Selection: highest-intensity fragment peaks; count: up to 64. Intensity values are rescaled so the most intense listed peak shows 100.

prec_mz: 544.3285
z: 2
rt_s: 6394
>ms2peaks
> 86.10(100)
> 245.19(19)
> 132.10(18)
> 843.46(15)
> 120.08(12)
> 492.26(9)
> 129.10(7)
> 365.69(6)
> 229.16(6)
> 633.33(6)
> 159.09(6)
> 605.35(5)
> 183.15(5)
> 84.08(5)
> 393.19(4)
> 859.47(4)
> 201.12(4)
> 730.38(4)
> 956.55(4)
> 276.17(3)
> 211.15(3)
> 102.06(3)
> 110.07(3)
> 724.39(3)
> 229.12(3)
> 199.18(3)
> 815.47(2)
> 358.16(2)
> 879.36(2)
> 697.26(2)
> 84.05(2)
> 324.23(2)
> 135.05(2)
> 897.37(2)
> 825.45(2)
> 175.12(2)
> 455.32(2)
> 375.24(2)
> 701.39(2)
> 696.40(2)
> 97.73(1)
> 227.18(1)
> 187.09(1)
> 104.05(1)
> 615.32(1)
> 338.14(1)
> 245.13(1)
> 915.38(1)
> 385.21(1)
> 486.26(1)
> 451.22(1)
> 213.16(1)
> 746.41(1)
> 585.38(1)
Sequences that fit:
1. FKVEEPILL: confident
Molecular formula: C53H86N10O14 | Precursor error: +9.1 ppm | Explained intensity: 75% | Bonds covered: 6 of 8 | Source protein: Small ribosomal subunit protein uS9 (NEMVEDRAFT_v1g245162, A7SGN4) | Location: 44-52 | Species: Nematostella vectensis | Specificity: one end was not made by the enzyme | Order taken from the database: F1-K2
Marked peaks:
mz,ion
84.05,immonium E-H2O
84.08,immonium K-NH3
86.10,immonium L/I
102.06,immonium E
120.08,immonium F
132.10,y1+
183.15,internal PI-CO
201.12,internal VE-CO
211.15,internal PI
227.18,y2-H2O+
229.12,internal VE
245.19,y2+
276.17,b2+
324.23,internal PIL
358.16,internal VEE
365.69,b6++
375.24,b3+
455.32,y4+
486.26,internal KVEE
615.32,b5-H2O+
633.33,b5+
730.38,b6+
815.47,a7+
825.45,b7-H2O+
843.46,b7+
956.55,b8+

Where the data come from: This sample is of Nematostella vectensis origin. Experimental condition: material: whole polyps (3 females pooled); strain: North Carolina population; treatment: control (20 °C, normal conditions). The protease here was trypsin. The spectra come from Q Exactive, and fragmentation was by HCD.